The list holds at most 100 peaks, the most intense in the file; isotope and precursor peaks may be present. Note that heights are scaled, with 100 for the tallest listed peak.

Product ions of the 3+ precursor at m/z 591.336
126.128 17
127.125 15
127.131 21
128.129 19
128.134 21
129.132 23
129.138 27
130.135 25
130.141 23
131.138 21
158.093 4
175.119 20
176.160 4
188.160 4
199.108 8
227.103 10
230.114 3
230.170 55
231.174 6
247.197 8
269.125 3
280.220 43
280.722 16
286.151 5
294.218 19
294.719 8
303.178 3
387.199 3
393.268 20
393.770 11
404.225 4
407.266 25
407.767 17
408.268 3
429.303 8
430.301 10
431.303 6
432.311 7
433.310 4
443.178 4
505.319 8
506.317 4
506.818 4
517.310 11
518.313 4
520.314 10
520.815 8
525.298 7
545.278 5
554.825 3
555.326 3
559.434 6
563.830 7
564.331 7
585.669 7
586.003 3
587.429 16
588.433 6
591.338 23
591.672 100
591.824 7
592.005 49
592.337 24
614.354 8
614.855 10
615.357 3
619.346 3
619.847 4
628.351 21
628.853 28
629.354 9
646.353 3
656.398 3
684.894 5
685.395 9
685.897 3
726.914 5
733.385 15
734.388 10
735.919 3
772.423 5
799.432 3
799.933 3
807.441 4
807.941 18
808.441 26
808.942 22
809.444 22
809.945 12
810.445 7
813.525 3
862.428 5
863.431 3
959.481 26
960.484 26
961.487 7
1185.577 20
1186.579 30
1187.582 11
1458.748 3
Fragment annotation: 230.17 whole tag, 1186.58 y10+i, 628.85 b7(2+)+i, 129.14 reporter ion, 959.48 y8, 960.48 y8+i, 407.27 b3(2+), 130.14 reporter ion, 129.13 reporter ion, 130.14 reporter ion, 591.34 precursor(3+), 131.14 reporter ion, 127.13 reporter ion, 628.35 b7(2+), 128.13 reporter ion, 1185.58 y10, 175.12 y1, 294.22 b1(2+), 128.13 reporter ion, 126.13 reporter ion, 407.77 b3(2+)+i, 587.43 b1, 733.39 y6, 127.13 reporter ion, 1187.58 y10+2i, 517.31 y4, 520.31 b5(2+), 734.39 y6+i, 629.35 b7(2+)+2i, 520.82 b5(2+)+i, 294.72 b1(2+)+i, 961.49 y8+2i, 564.33 b6(2+)+i, 563.83 b6(2+), 559.43 a1, 588.43 b1+i, 231.17 whole tag+i, 684.89 b8(2+), 286.15 y2-NH3, 862.43 y7, 518.31 y4+i, 619.85 b7-H2O(2+)+i, 404.23 y3, 443.18 EPES internal, 158.09 y1-NH3, 863.43 y7+i, 387.20 y3-NH3, 813.53 b3, 408.27 b3(2+)+2i, 303.18 y2, 555.33 b6-H2O(2+)+i, 619.35 b7-H2O(2+), 646.35 y5, 554.83 b6-H2O(2+)
Best hit: (tmt)-K(tmt)PEPESELTQR
How sure: 0.99
Lower-ranked matches: none close
Taxon: Drosophila melanogaster
Neutral mass: 1770.986 Da
Residues the ladder does not order: P2-E3

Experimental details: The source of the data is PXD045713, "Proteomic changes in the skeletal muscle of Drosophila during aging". The sample originates from Drosophila melanogaster. Sample conditions: run type: fraction series; strain: w1118; material: thorax (skeletal muscle), male; mixed conditions: age 1 week and 8 weeks; fraction: 12. Enzyme: trypsin. MS/MS on Orbitrap Fusion, fragmentation by HCD.